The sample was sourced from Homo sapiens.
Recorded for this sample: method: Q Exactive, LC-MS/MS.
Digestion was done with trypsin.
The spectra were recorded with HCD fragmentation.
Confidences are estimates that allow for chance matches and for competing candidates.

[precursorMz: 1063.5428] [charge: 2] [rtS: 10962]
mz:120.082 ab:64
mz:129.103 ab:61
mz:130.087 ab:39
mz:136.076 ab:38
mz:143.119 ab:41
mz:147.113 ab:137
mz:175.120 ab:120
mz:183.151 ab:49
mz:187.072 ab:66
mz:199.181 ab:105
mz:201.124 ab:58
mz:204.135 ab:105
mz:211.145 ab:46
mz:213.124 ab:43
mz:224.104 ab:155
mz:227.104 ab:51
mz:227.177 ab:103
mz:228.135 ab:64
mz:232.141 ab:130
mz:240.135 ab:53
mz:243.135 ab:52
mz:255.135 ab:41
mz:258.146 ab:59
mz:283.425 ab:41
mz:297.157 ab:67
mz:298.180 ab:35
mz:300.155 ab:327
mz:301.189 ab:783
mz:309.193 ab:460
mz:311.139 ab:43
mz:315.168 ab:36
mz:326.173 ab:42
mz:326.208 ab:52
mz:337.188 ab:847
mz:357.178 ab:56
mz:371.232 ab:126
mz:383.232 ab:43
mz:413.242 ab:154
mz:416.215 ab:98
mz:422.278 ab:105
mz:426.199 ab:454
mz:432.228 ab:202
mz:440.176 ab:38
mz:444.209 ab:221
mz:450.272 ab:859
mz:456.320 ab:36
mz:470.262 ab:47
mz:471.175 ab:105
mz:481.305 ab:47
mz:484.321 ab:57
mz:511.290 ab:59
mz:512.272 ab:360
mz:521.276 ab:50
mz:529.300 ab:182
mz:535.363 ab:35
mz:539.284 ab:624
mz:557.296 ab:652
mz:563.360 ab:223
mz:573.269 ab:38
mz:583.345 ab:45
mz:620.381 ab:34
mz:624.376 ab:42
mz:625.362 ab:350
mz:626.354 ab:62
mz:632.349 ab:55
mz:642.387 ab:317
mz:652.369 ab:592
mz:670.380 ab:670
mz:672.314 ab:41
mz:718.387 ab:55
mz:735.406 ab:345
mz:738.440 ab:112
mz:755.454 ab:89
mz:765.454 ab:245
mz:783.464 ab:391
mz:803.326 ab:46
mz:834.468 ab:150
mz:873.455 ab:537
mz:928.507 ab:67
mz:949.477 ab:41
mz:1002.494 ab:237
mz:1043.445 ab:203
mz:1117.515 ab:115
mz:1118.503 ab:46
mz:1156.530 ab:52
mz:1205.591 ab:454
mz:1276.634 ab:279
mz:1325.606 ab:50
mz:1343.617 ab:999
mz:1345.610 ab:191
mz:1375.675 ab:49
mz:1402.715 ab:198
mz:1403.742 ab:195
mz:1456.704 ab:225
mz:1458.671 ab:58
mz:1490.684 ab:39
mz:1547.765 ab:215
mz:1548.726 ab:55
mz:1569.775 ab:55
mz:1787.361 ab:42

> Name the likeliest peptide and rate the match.
SGLGELILPEN[Deamidated]EPGSSIMPGK (confident)

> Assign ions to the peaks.
y13 = 1343.617 | y3 = 301.189 | b7 = 670.380 | b6 = 557.296 | b6-H2O = 539.284 | b7-H2O = 652.369 | y9 = 873.455 | b5-H2O = 426.199 | b8 = 783.464 | LGE internal = 300.155 | a7 = 642.387 | b8-H2O = 765.454 | y10 = 1002.494 | y14 = 1456.704 | b5 = 444.209 | y4 = 432.228 | a6 = 529.300 | LGEL internal = 413.242 | y1 = 147.113 | y11 = 1117.515 | y2 = 204.135 | LI-CO internal = 199.181 | PEN[Deamidated]E internal = 471.175 | LI internal = 227.177 | a5 = 416.215 | b4-H2O = 297.157 | GE internal = 187.072 | GLG internal = 228.135 | y1-H2O = 129.103 | b3 = 258.146 | SI internal = 201.124 | GLGE internal = 357.178 | y15 = 1569.775 | y6 = 632.349 | b3-H2O = 240.135 | EL internal = 243.135 | PE internal = 227.104 | y13-H2O = 1325.606 | LP-CO internal = 183.151 | LP internal = 211.145 | y13++ = 672.314 | y1-NH3 = 130.087 | PGSSIM internal = 573.269 | b4 = 315.168

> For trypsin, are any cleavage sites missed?
No, none.

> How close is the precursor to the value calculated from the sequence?
Since the calculated m/z is 1063.5379, the error works out to +4.6 ppm.

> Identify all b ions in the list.
b3, b4, b5, b6, b7 and b8.